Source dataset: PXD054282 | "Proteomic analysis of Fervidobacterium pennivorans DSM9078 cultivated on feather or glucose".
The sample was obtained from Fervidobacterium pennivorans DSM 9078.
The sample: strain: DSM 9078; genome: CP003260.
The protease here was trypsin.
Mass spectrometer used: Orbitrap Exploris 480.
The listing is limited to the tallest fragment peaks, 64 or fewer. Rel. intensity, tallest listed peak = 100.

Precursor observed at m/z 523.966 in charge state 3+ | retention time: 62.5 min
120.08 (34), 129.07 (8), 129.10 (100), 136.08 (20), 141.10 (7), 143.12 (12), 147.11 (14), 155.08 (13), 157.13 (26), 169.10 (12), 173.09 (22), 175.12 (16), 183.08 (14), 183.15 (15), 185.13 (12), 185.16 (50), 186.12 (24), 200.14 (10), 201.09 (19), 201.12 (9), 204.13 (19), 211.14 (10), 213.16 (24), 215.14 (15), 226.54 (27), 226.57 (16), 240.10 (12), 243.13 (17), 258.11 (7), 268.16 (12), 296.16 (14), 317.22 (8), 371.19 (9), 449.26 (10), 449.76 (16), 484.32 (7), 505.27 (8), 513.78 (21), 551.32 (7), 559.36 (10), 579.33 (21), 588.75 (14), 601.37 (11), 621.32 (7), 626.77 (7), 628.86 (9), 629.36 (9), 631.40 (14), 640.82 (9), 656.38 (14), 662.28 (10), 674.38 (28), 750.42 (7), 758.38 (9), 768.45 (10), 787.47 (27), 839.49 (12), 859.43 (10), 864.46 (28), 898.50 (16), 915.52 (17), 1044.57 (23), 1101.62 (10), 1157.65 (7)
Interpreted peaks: 147.11 -> y1 +K, 204.13 -> y2 +G, 317.22 -> y3 +L, 559.36 -> y5 +NK, 674.38 -> y6 +D, 787.47 -> y7 +I, 915.52 -> y8 +Q, 1044.57 -> y9 +E, 1157.65 -> y10 +I, 579.33 -> y10^2, 628.86 -> y11^2 +V, 201.09 -> b2 +EA, 129.10 -> y1-H2O, 186.12 -> y2-H2O, 656.38 -> y6-H2O, 898.50 -> y8-NH3, 449.26 -> y8-H2O^2, 449.76 -> y8-NH3^2, 513.78 -> y9-H2O^2, 183.08 -> b2-H2O, 296.16 -> b3-H2O, 173.09 -> a2, 371.19 -> internal IEQ, 629.36 -> y11^2 13C
Top hit: EAIVIEQIDNKLGK
Probability correct: 99%
Runners-up: n/a
Mods: none; Calculated monoisotopic mass: 1568.8774 Da; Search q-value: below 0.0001; Protein's organism: Fervidobacterium pennivorans; Neutral mass: 1568.876 Da; Order not fixed by the main ion series: E1-A2, N10-K11